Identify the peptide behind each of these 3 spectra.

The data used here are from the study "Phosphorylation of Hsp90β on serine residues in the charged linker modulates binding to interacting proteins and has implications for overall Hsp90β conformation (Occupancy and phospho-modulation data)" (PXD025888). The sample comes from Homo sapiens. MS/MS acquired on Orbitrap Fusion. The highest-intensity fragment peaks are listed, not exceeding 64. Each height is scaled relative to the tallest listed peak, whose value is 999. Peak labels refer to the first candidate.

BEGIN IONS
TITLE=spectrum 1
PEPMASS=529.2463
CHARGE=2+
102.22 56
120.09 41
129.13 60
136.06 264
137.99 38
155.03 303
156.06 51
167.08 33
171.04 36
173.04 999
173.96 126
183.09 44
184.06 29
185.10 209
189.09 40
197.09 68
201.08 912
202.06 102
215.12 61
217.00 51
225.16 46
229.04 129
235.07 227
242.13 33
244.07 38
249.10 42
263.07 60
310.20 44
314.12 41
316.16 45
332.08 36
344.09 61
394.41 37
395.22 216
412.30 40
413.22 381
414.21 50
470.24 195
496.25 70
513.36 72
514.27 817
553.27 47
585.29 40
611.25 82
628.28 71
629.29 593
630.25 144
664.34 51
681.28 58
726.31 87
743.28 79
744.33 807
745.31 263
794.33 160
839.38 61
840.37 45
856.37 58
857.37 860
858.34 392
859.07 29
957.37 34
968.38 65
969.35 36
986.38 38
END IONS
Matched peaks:
mz,ion
316.16,y2+ +MR[Label:13C(6)15N(4)]
413.22,y3+ +P
514.27,y4+ +T
629.29,y5+ +D
744.33,y6+ +D
857.37,y7+ +L
201.08,b2+ +AE
496.25,y4-H2O+
726.31,y6-H2O+
839.38,y7-H2O+
840.37,y7-NH3+
Rank 1: AELDDTPMR[Label:13C(6)15N(4)], probability 99%
Chemical formula: C36[13C]6H70N8[15N]4O17S; Calculated monoisotopic mass: 1056.4785 Da; Matched intensity: 45%

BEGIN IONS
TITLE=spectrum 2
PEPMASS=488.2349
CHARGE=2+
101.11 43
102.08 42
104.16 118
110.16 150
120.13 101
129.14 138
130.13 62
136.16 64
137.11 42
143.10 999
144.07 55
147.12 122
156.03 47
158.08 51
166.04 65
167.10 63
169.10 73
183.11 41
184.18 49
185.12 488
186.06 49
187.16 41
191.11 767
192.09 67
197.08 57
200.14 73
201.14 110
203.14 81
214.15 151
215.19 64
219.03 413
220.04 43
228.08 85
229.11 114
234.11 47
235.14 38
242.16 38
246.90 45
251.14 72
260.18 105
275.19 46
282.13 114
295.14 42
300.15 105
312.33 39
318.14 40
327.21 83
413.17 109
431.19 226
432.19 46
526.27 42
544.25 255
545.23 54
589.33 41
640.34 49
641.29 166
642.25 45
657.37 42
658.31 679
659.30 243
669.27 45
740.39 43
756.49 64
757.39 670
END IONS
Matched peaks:
mz,ion
185.12,y1+ +R[Label:13C(6)15N(4)]
300.15,y2+ +D
431.19,y3+ +M
544.25,y4+ +L
658.31,y5+ +N
757.39,y6+ +V
318.14,b3+ +SMV
432.19,b4+ +N
413.17,y3-H2O+
526.27,y4-H2O+
641.29,y5-NH3+
659.30,b6-NH3+
Rank 1: SMVNLMDR[Label:13C(6)15N(4)], probability 99%
Chemical formula: C32[13C]6H68N8[15N]4O13S2; Calculated monoisotopic mass: 974.4553 Da; Matched intensity: 36%

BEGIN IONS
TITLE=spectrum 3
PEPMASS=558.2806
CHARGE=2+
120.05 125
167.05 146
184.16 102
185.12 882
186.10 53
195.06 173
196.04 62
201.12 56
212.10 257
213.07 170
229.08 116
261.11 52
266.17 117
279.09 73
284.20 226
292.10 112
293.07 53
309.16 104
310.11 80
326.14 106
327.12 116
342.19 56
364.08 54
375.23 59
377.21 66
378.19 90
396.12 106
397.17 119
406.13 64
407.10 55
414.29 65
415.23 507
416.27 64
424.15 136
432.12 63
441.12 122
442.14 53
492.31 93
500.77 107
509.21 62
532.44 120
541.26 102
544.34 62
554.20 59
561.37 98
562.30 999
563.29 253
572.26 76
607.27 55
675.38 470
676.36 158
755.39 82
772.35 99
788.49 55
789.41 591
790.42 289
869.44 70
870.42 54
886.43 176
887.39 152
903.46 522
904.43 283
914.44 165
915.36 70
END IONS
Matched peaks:
mz,ion
185.12,y1+ +R[Label:13C(6)15N(4)]
284.20,y2+ +V
415.23,y3+ +M
562.30,y4+ +F
675.38,y5+ +L
789.41,y6+ +N
903.46,y7+ +N
500.77,y8++ +P
327.12,b3+ +DPN
886.43,y7-NH3+
310.11,b3-NH3+
424.15,b4-NH3+
914.44,b8-NH3+
326.14,PNN internal
790.42,y6+ isotope
Rank 1: DPNNLFMVR[Label:13C(6)15N(4)], probability 99%
Chemical formula: C42[13C]6H76N10[15N]4O14S; Calculated monoisotopic mass: 1114.5469 Da; Matched intensity: 53%